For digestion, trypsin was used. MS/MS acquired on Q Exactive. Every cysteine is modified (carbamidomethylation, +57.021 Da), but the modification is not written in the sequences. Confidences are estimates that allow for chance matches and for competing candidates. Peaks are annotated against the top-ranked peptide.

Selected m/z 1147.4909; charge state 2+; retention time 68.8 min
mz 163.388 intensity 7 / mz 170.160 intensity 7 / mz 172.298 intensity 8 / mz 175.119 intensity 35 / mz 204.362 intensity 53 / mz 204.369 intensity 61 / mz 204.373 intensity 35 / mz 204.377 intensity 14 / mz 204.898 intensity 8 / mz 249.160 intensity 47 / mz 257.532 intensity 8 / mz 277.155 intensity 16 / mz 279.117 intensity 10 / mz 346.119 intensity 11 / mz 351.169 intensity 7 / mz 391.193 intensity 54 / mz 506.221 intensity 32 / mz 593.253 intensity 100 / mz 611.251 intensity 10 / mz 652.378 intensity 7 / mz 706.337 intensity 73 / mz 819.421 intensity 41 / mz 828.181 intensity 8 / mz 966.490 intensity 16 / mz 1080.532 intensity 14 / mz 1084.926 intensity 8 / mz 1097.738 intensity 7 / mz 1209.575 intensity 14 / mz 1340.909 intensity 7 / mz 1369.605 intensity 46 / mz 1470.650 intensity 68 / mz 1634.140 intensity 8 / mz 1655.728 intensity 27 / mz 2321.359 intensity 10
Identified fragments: 175.119 (y1 +R), 391.193 (y3 +SE), 506.221 (y4 +D), 593.253 (y5 +S), 706.337 (y6 +L), 819.421 (y7 +L), 966.490 (y8 +F), 1080.532 (y9 +N), 1209.575 (y10 +E), 1369.605 (y11 +C), 1470.650 (y12 +T), 1655.728 (y14 +GQ), 277.155 (b2 +IY), 249.160 (a2), 346.119 (int CGQ)
Top hit: IYSDCGQTCENFLLSDSER
Match confidence: very high, 99%
Calculated mass: 2292.9627 Da; Error: +2.0 ppm; Matched intensity: 68%; Bond coverage: 13 of 18; Observed mass: 2292.967 Da; Order taken from the database: I1-Y2, S3-C5, G6-Q7, S17-E18